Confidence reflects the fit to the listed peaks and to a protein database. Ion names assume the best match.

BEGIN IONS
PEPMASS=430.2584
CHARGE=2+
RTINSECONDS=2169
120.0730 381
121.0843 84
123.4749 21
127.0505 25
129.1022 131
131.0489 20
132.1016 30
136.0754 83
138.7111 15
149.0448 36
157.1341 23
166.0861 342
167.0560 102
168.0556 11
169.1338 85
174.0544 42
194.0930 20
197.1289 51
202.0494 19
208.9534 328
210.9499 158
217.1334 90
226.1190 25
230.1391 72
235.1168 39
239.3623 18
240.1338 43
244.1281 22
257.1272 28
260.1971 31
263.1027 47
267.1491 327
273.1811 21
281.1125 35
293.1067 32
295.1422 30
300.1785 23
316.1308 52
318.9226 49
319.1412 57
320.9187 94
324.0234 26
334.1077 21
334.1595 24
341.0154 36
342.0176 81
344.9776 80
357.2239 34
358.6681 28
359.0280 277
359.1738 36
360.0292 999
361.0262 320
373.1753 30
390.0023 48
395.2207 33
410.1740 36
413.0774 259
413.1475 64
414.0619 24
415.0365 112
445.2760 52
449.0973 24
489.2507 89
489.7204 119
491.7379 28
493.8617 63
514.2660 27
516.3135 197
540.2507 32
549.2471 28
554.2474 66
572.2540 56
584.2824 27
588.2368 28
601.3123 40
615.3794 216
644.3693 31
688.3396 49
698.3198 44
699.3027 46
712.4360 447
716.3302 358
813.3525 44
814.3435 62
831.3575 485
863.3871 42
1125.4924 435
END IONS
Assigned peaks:
* 132.1016 = y1
* 260.1971 = y2
* 445.2760 = y4
* 516.3135 = y5
* 615.3794 = y6
* 712.4360 = y7
* 217.1334 = a2
Putative peptide: FPVAGQKL (strong, 90%)
Mods: none; Elemental formula: C41H66N10O10; Calculated monoisotopic mass: 858.4963 Da; Mass error: +6.9 ppm; Matched intensity: 12%; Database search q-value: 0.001; Neutral mass: 858.502 Da

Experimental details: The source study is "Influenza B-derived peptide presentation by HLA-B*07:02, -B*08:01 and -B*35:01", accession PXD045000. The biological material was derived from Homo sapiens. The sample: strain: C1R.B*35:01; material: B-lymphoblastoid cells; genotype: transfected with HLA-B*35:01; treatment: uninfected; extract: HLA class I peptides immunopurified with W6/32 antibody; fraction: pool 6. Data were acquired on peptides that had not been treated with a protease. These spectra were measured on Q Exactive.